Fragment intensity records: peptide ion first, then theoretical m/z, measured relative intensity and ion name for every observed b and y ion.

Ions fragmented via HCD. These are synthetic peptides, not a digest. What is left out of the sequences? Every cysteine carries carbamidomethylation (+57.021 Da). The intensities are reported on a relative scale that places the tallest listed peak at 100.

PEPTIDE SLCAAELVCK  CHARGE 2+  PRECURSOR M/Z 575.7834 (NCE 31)
147.11, 100 [y1]; 201.12, 71 [b2]; 307.14, 65 [y2]; 324.67, 3 [y5(2+)]; 360.19, 2 [y6(2+)]; 361.15, 25 [b3]; 406.21, 35 [y3]; 432.19, 2 [b4]; 475.73, 18 [y8(2+)]; 519.30, 32 [y4];
648.34, 25 [y5]; 719.38, 77 [y6]; 745.35, 1 [b7]; 790.41, 39 [y7]; 950.44, 74 [y8]

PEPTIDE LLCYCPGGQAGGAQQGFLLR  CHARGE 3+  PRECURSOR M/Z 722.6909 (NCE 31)
175.12, 77 [y1]; 227.18, 43 [b2]; 274.68, 1 [y4(2+)]; 288.20, 38 [y2]; 387.21, 55 [b3]; 401.29, 38 [y3]; 431.25, 8 [y7(2+)]; 548.36, 10 [y4]; 550.27, 15 [b4]; 559.31, 4 [y11(2+)];
605.38, 79 [y5]; 623.34, 1 [y12(2+)]; 710.30, 56 [b5]; 728.89, 43 [y15(2+)]; 733.44, 81 [y6]; 808.90, 2 [y16(2+)]; 861.49, 82 [y7]; 864.37, 15 [b7]; 890.43, 5 [y17(2+)]; 921.40, 5 [b8];
932.53, 11 [y8]; 989.55, 43 [y9]; 1046.57, 100 [y10]; 1049.45, 7 [b9]; 1117.61, 62 [y11]; 1120.49, 4 [b10]; 1177.51, 5 [b11]; 1234.53, 4 [b12]; 1245.67, 3 [y12]; 1302.69, 7 [y13];
1305.57, 6 [b13]; 1359.71, 1 [y14]

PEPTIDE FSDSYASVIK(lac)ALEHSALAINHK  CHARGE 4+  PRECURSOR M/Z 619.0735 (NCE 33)
147.11, 9 [y1]; 235.11, 25 [b2]; 256.15, 1 [y4(2+)]; 256.16, 1 [y7(3+)]; 284.17, 25 [y2]; 291.67, 1 [y5(2+)]; 348.21, 3 [y6(2+)]; 350.13, 11 [b3]; 398.21, 29 [y3]; 411.56, 1 [y11(3+)];
427.25, 1 [y8(2+)]; 437.17, 18 [b4]; 495.78, 20 [y9(2+)]; 501.95, 6 [y13(3+)]; 511.30, 20 [y4]; 539.64, 10 [y14(3+)]; 560.30, 10 [y10(2+)]; 572.66, 1 [y15(3+)]; 582.34, 34 [y5]; 600.23, 12 [b5];
616.84, 22 [y11(2+)]; 625.35, 1 [y17(3+)]; 652.36, 62 [y12(2+)]; 671.27, 11 [b6]; 695.42, 24 [y6]; 752.42, 100 [y13(2+)]; 758.30, 10 [b7]; 766.46, 16 [y7]; 808.96, 74 [y14(2+)]; 853.49, 38 [y8];
857.37, 8 [b8]; 858.49, 20 [y15(2+)]; 902.01, 34 [y16(2+)]; 937.53, 21 [y17(2+)]; 970.45, 3 [b9]; 990.55, 29 [y9]; 1019.06, 4 [y18(2+)]; 1062.58, 2 [y19(2+)]; 1119.59, 18 [y10]; 1232.67, 13 [y11];
1303.71, 17 [y12]; 1503.83, 4 [y13]; 1616.91, 1 [y14]

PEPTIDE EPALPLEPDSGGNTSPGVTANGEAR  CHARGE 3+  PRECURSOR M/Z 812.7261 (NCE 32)
175.12, 39 [y1]; 227.10, 9 [b2]; 246.16, 5 [y2]; 359.68, 1 [y7(2+)]; 411.22, 23 [b4]; 432.22, 3 [y4]; 486.25, 56 [y10(2+)]; 617.30, 11 [y6]; 621.36, 2 [b6]; 637.31, 1 [y13(2+)];
718.35, 42 [y7]; 750.40, 14 [b7]; 817.42, 16 [y8]; 847.46, 1 [b8]; 874.44, 8 [y9]; 971.49, 100 [y10]; 1013.48, 1 [y21(2+)]; 1049.52, 6 [b10]; 1058.52, 21 [y11]; 1106.54, 12 [b11];
1163.56, 4 [b12]; 1273.61, 3 [y13]; 1277.60, 2 [b13]; 1378.65, 1 [b14]; 1465.68, 3 [b15]; 1718.82, 2 [b18]; 1815.81, 4 [y19]

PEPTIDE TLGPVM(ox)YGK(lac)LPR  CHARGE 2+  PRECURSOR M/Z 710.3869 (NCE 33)
175.12, 100 [y1]; 215.14, 47 [b2]; 272.17, 42 [y2]; 385.26, 15 [y3]; 574.80, 33 [b10(2+)]; 574.81, 33 [y9(2+)]; 585.37, 7 [y4]; 603.32, 24 [y10(2+)]; 642.39, 59 [y5]; 805.46, 79 [y6];
952.49, 36 [y7]; 1051.56, 15 [y8]; 1148.60, 36 [b10]; 1148.61, 36 [y9]; 1205.63, 33 [y10]

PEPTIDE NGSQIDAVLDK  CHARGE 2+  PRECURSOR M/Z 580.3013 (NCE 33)
147.11, 57 [y1]; 259.10, 13 [b3]; 262.14, 44 [y2]; 375.22, 48 [y3]; 474.29, 16 [y4]; 545.33, 32 [y5]; 660.36, 100 [y6]; 773.44, 83 [y7]; 901.50, 16 [y8]; 988.53, 7 [y9];
1045.55, 11 [y10]